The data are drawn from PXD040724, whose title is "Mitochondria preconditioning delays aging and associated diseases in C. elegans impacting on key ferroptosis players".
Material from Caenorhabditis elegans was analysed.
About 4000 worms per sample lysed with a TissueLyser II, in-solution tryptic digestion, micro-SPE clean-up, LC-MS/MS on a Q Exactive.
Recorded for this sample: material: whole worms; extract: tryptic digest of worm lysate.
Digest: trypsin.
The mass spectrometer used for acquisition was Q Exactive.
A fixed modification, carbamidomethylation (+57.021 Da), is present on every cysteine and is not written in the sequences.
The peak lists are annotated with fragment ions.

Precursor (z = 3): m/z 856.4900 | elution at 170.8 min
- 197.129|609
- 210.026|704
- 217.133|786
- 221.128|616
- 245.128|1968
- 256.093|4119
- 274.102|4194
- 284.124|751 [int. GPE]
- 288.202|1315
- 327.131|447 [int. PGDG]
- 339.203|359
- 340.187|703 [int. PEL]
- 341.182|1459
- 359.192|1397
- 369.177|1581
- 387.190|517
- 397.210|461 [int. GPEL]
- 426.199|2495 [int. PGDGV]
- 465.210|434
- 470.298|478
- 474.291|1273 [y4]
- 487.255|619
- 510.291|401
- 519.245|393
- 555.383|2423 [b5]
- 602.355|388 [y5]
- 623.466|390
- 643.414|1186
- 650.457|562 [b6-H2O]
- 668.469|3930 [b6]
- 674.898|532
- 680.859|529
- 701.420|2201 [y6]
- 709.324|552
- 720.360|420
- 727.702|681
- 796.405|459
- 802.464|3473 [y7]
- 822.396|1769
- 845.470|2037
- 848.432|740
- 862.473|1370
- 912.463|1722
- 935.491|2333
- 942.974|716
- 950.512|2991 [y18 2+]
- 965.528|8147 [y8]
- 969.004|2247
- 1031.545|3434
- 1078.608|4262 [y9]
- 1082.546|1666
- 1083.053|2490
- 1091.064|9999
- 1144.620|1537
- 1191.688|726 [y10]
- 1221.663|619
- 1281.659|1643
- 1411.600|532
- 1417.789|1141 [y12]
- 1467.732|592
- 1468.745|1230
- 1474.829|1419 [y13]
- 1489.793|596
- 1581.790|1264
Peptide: LKVTIIPGDGVGPELIYTVQDIVK
Est. probability: 90%
Lower-ranked matches: none in contention
Mods: none; Formula: C119H199N27O35; Cleavages seen: 11 of 23; From protein: Probable isocitrate dehydrogenase [NAD] subunit beta, mitochondrial (idhb-1, Q93353); Location: 43-66; Organism: Caenorhabditis elegans